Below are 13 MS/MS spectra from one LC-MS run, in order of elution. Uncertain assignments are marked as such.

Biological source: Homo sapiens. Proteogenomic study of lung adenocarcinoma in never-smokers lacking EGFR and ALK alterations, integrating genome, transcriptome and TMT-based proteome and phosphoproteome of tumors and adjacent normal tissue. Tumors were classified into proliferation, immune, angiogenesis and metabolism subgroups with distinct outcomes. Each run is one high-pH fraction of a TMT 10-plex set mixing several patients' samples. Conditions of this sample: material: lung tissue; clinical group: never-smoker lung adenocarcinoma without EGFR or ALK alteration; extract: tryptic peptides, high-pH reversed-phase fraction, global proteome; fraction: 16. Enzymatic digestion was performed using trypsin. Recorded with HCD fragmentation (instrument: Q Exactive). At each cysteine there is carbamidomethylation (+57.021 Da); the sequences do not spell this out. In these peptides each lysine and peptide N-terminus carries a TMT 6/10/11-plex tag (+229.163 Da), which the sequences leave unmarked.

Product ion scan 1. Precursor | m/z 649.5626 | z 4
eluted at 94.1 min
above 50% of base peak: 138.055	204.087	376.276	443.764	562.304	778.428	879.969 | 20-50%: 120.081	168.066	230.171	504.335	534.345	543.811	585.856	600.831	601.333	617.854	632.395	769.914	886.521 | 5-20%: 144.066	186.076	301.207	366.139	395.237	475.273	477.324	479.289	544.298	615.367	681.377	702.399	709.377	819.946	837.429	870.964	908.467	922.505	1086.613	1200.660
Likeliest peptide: ASSSFQANGTK plus an N-glycan near 1038 Da; its composition is open, taking the precursor as the M+1 isotope peak (90%)
Ions assigned: y1 +K (376.276); y2 +T (477.324); y3 +G (534.345); b1 +A (301.207); b3 +SS (475.273); b4 +S (562.304); b5 +F (709.377); b6 +Q (837.429); b7 +A (908.467); y5-17 (702.399); b4-18 (544.298); a5 (681.377); HexNAc fragment oxonium (138.055); HexNAc fragment oxonium (144.066); HexNAc-2H2O oxonium (168.066); HexNAc-H2O oxonium (186.076); HexNAc oxonium (204.087); HexHexNAc oxonium (366.139); Y0(2+) (778.428); Y1(2+) (879.969); Imm-F (120.081); whole tag (230.171)

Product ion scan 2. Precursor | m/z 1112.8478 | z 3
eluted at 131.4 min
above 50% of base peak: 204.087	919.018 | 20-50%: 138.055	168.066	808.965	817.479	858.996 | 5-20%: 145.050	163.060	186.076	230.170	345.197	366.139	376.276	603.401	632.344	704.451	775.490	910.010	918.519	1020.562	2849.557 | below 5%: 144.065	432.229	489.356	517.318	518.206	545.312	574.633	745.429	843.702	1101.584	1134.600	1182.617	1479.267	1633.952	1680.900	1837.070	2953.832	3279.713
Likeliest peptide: DSLSIN[+1702.5813]ATNIK (90%)
Molecular formula: C129[13C]8H232N18[15N]2O73 | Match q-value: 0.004
Ions assigned: y1 +K (376.276); y2 +I (489.356); y3 +N (603.401); y4 +T (704.451); y5 +A (775.490); b1 +D (345.197); b2 +S (432.229); b3 +L (545.312); b4 +S (632.344); b5 +I (745.429); a3 (517.318); HexNAc fragment oxonium (138.055); HexNAc fragment oxonium (144.065); HexNAc-2H2O oxonium (168.066); HexNAc-H2O oxonium (186.076); HexNAc oxonium (204.087); HexHexNAc oxonium (366.139); Y0(2+) (817.479); Y1(2+) (919.018); Y2(2+) (1020.562); Y3(2+) (1101.584); Y4(2+) (1182.617); Y0 (1633.952); whole tag (230.170)

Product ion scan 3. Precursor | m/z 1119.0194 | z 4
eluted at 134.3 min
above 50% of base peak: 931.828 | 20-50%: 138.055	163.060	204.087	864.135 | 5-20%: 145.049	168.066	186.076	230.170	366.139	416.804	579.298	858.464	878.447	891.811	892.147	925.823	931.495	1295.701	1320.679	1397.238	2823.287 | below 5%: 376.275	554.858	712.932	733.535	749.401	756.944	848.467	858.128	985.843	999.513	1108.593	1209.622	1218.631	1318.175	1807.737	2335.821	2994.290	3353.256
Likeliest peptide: FSDGLESNSSTQFEVKK with an N-glycan of about 1882 Da, composition not settled, taking the precursor as the M+1 isotope peak (90%)
Ions assigned: y1 +K (376.275); y2 +K (733.535); y3(2+) +V (416.804); y5(2+) +FE (554.858); y8(2+) +STQ (712.932); b3 +FSD (579.298); b5 +GL (749.401); b6 +E (878.447); y11-17(2+) (848.467); HexNAc fragment oxonium (138.055); HexNAc-2H2O oxonium (168.066); HexNAc-H2O oxonium (186.076); HexNAc oxonium (204.087); HexHexNAc oxonium (366.139); Y0(3+) (864.135); Y1(3+) (931.828); Y2(3+) (999.513); Y0(2+) (1295.701); Y1(2+) (1397.238); whole tag (230.170)

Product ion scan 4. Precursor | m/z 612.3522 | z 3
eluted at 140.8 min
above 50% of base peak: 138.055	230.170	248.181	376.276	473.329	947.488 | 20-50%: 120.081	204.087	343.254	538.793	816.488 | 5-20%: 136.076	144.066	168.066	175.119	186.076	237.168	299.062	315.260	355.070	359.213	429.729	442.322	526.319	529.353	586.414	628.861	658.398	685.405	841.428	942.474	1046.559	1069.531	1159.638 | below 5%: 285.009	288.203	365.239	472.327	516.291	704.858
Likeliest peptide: LVSESSDVLPK with O-linked sugar of composition HexNAc1 (+203.079 Da) (unlocalised) (90%)
Ions assigned: y1 +K (376.276); y2 +P (473.329); y2(2+) (237.168); y3 +L (586.414); b1 +L (343.254); b2 +V (442.322); b3 +S (529.353); b4 +E (658.398); b7 +SSD (947.488); b8 +V (1046.559); b9 +L (1159.638); a1 (315.260); HexNAc fragment oxonium (138.055); HexNAc fragment oxonium (144.066); HexNAc-2H2O oxonium (168.066); HexNAc-H2O oxonium (186.076); HexNAc oxonium (204.087); Y0(2+) (816.488); whole tag (230.170)

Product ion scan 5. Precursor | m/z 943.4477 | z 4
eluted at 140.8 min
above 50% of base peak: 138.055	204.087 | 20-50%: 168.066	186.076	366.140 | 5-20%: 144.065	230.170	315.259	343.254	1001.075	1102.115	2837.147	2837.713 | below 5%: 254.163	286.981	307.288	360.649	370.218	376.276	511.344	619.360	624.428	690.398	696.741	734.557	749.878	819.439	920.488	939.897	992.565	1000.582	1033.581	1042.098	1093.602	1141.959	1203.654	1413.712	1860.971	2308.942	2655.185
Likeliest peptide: IPAINQTITEANEK, glycosylated (about 1769 Da of glycan, composition uncertain), taking the precursor as the M+2 isotope peak (90%)
Ions assigned: y1 +K (376.276); y3 +NE (619.360); y4 +A (690.398); y5 +E (819.439); y6 +T (920.488); y7 +I (1033.581); b1 +I (343.254); b3 +PA (511.344); b4 +I (624.428); a1 (315.259); HexNAc fragment oxonium (138.055); HexNAc fragment oxonium (144.065); HexNAc-2H2O oxonium (168.066); HexNAc-H2O oxonium (186.076); HexNAc oxonium (204.087); HexHexNAc oxonium (366.140); Y0(2+) (1000.582); Y1(2+) (1102.115); Y2(2+) (1203.654); whole tag (230.170); Y0(2+) isotope (1001.075)

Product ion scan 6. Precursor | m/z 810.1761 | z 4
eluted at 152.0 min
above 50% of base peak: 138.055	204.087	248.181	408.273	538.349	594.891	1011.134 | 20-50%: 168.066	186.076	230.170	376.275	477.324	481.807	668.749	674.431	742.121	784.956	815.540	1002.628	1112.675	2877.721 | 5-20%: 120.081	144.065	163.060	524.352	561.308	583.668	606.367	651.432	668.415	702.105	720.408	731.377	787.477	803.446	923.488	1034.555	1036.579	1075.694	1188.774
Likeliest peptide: KLDFIILN[+1216.4229]ETK (90%)
Molecular formula: C132[13C]12H240N19[15N]3O59 | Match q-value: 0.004
Ions assigned: y1 +K (376.275); y2 +T (477.324); y3 +E (606.367); y4 +N (720.408); b3 +KLD (815.540); b3(2+) (408.273); b4(2+) +F (481.807); b5 +I (1075.694); b5(2+) (538.349); b6 +I (1188.774); b6(2+) (594.891); b7(2+) +L (651.432); HexNAc fragment oxonium (138.055); HexNAc fragment oxonium (144.065); HexNAc-2H2O oxonium (168.066); HexNAc-H2O oxonium (186.076); HexNAc oxonium (204.087); Y0(3+) (674.431); Y1(3+) (742.121); Y0(2+) (1011.134); Y1(2+) (1112.675); Imm-F (120.081); whole tag (230.170)

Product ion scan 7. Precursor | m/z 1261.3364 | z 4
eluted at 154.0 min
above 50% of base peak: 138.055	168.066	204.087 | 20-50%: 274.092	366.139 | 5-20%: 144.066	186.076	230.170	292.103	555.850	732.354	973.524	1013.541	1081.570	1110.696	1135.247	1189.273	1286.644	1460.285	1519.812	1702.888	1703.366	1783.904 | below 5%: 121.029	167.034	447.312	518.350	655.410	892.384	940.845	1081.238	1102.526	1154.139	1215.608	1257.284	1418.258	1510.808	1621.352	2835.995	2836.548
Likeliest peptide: VCQDCPLLAPLN[+2204.7724]DTRVVHAAK at M+2 (90%)
Molecular formula: C201[13C]8H345N39[15N]2O96S2 | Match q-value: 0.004
Ions assigned: y2 +AK (447.312); y3 +A (518.350); y4 +H (655.410); y8 (1110.696); y8(2+) (555.850); b4 (732.354); b5 +C (892.384); b7 +PL (1102.526); b8 +L (1215.608); b9 +A (1286.644); HexNAc fragment oxonium (138.055); HexNAc fragment oxonium (144.066); HexNAc-2H2O oxonium (168.066); HexNAc-H2O oxonium (186.076); HexNAc oxonium (204.087); NeuAc-H2O oxonium (274.092); NeuAc oxonium (292.103); HexHexNAc oxonium (366.139); Y1(3+) (1013.541); Y2(3+) (1081.238); Y3(3+) (1135.247); Y4(3+) (1189.273); Y1(2+) (1519.812); Y2(2+) (1621.352); whole tag (230.170); Y2(3+) isotope (1081.570)

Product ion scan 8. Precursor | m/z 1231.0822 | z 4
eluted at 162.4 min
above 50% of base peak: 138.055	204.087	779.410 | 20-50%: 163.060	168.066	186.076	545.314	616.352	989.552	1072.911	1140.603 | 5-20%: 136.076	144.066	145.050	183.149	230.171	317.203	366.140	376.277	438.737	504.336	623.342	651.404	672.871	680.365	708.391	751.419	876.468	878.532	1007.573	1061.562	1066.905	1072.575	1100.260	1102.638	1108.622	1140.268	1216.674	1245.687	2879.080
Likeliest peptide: SLDAYPILNQAQALENHTEVQFQK with an N-glycan of about 1705 Da, composition not settled, taking the precursor as the M+1 isotope peak (90%)
Ions assigned: y1 +K (376.277); y2 +Q (504.336); y3 +F (651.404); y5 +VQ (878.532); y6 +E (1007.573); y7 +T (1108.622); y8 +H (1245.687); y8(2+) (623.342); y9(2+) +N (680.365); b1 +S (317.203); b3 +LD (545.314); b4 +A (616.352); b5 +Y (779.410); b6 +P (876.468); b7 +I (989.552); b8 +L (1102.638); b9 +N (1216.674); a5 (751.419); HexNAc fragment oxonium (138.055); HexNAc fragment oxonium (144.066); HexNAc-2H2O oxonium (168.066); HexNAc-H2O oxonium (186.076); HexNAc oxonium (204.087); HexHexNAc oxonium (366.140); Y0(3+) (1072.575); Y1(3+) (1140.268); Imm-Y (136.076); whole tag (230.171); Y1(3+) isotope (1140.603)

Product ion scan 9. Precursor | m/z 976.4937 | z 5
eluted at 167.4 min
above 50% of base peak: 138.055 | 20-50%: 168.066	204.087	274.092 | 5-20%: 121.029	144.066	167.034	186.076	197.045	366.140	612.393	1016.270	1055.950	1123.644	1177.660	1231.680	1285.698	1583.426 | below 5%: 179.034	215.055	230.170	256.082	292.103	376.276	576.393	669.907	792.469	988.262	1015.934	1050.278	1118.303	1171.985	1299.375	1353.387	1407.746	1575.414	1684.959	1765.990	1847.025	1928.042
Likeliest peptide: none found

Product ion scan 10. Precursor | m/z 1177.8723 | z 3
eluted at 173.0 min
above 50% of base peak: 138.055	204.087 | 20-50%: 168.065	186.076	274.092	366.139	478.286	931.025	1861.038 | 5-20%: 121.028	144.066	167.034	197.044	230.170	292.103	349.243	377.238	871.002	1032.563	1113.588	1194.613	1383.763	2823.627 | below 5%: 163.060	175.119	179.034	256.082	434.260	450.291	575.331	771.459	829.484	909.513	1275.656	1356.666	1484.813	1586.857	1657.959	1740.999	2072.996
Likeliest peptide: FTPPVVN[+1872.6505]VTWLR at M+1 (90%)
Molecular formula: C148[13C]4H241N22[15N]O71 | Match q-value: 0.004
Ions assigned: y1 +R (175.119); b1 +F (377.238); b2 +T (478.286); b5 +PPV (771.459); a1 (349.243); a2 (450.291); HexNAc fragment oxonium (138.055); HexNAc fragment oxonium (144.066); HexNAc-2H2O oxonium (168.065); HexNAc-H2O oxonium (186.076); HexNAc oxonium (204.087); NeuAc-H2O oxonium (274.092); NeuAc oxonium (292.103); HexHexNAc oxonium (366.139); Y0(2+) (829.484); Y1(2+) (931.025); Y2(2+) (1032.563); Y3(2+) (1113.588); Y4(2+) (1194.613); Y0 (1657.959); Y1 (1861.038); whole tag (230.170)

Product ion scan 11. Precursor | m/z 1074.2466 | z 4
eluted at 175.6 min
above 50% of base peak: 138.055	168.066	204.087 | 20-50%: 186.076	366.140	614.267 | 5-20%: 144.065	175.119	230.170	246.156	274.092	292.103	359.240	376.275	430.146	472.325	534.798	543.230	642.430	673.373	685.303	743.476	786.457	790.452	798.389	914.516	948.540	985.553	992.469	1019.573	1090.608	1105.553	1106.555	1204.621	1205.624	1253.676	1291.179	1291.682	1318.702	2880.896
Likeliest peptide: none found

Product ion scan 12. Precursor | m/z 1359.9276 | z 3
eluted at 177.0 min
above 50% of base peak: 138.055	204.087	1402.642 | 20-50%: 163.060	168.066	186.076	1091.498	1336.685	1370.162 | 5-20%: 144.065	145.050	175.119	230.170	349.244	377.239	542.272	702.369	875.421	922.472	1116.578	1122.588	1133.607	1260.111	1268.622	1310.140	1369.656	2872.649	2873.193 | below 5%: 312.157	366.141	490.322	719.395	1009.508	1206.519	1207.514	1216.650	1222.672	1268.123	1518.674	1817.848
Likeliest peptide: FLN[+1540.5285]DSIVDPVDSEWFGFYR at M+2 (90%)
Molecular formula: C175[13C]4H264N27[15N]O79 | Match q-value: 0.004
Ions assigned: y1 +R (175.119); y4 +GFY (542.272); y6 +WF (875.421); y8 +SE (1091.498); y9 +D (1206.519); y11 +PV (1402.642); b1 +F (377.239); b2 +L (490.322); b4 +ND (719.395); b8 (1133.607); b4-17 (702.369); b8-17 (1116.578); a1 (349.244); HexNAc fragment oxonium (138.055); HexNAc fragment oxonium (144.065); HexNAc-2H2O oxonium (168.066); HexNAc-H2O oxonium (186.076); HexNAc oxonium (204.087); HexHexNAc oxonium (366.141); Y0(2+) (1268.123); Y1(2+) (1369.656); int VDP (312.157); whole tag (230.170); y9 isotope (1207.514); Y0(2+) isotope (1268.622); Y1(2+) isotope (1370.162)

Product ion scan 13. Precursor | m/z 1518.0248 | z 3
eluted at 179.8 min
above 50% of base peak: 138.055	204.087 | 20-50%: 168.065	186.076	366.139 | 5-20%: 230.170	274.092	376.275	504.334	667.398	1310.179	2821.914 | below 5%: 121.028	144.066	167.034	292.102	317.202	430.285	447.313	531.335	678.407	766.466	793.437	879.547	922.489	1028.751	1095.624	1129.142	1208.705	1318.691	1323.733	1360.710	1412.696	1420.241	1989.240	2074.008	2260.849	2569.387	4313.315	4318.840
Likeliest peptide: SLTFN[+1913.6770]ETYQDISELVYGAK at M+2 (90%)
Molecular formula: C187[13C]8H307N29[15N]2O91 | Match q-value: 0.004
Ions assigned: y1 +K (376.275); y2 +A (447.313); y3 +G (504.334); y4 +Y (667.398); y5 +V (766.466); y6 +L (879.547); y8 +SE (1095.624); y9 +I (1208.705); y10 +D (1323.733); b1 +S (317.202); b2 +L (430.285); b3 +T (531.335); b4 +F (678.407); HexNAc fragment oxonium (138.055); HexNAc fragment oxonium (144.066); HexNAc-2H2O oxonium (168.065); HexNAc-H2O oxonium (186.076); HexNAc oxonium (204.087); NeuAc-H2O oxonium (274.092); NeuAc oxonium (292.102); HexHexNAc oxonium (366.139); Y0(2+) (1318.691); Y1(2+) (1420.241); whole tag (230.170)